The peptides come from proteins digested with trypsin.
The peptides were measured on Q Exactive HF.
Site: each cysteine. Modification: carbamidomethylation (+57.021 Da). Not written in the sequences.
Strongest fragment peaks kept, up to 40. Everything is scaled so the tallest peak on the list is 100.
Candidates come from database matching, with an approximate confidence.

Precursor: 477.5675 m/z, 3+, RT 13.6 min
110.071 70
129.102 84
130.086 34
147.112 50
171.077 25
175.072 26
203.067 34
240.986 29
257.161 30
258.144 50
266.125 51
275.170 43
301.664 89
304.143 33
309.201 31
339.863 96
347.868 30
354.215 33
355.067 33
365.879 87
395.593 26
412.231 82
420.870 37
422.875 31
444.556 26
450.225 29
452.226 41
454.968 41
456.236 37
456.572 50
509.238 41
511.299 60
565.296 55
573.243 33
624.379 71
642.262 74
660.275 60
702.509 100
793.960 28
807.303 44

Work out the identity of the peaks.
{"H immonium": 110.07, "y1-H2O": 129.10, "y1-NH3": 130.09, "y1": 147.11, "y2-H2O": 257.16, "y2-NH3": 258.14, "y2": 275.17, "b2": 304.14, "y3": 412.23, "b4-CH4SO": 452.23, "precursor-CH4SO³⁺": 456.24, "precursor-CH4SO³⁺ M+1": 456.57, "y4": 511.30, "b5": 573.24, "y5": 624.38, "b6-H2O": 642.26, "b6": 660.28, "b7": 807.30}

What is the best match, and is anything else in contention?
RM[+15.9949]PDGSM[+15.9949]LVHQK [99%]